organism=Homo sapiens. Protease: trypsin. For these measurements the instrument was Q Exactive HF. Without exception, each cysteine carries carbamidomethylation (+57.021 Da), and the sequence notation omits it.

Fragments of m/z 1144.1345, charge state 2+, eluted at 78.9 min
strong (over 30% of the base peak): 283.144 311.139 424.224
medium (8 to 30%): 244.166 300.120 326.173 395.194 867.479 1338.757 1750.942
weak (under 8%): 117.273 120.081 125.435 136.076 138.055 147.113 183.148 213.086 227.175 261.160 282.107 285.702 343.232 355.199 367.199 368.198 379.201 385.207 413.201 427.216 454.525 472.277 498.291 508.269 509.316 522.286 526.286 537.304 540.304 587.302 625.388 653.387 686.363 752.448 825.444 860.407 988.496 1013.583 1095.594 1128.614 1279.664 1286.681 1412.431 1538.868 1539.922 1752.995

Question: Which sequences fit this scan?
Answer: YFILPDSLPLDTLLVDVEPK, very likely

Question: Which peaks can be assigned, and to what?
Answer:
311.14,b2
424.22,b3
283.14,a2
1338.76,y12
1750.94,y16
244.17,y2
300.12,internal-PDS
326.17,internal-LPD
136.08,Imm-Y
587.30,y5
653.39,internal-PLDTLL
1013.58,y9
413.20,internal-LPDS
540.30,internal-PLDTL
213.09,internal-PD
355.20,y3-H2O
282.11,internal-PDS-H2O
686.36,y6
227.18,internal-IL
261.16,internal-FI
1128.61,y10
509.32,a4
120.08,Imm-F
537.30,b4
1538.87,y14
472.28,y4
427.22,internal-PLDT
147.11,y1

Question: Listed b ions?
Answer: b2, b3 and b4.

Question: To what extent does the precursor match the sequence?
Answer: Using the theoretical m/z of 1144.1272, one obtains an error of +6.4 ppm.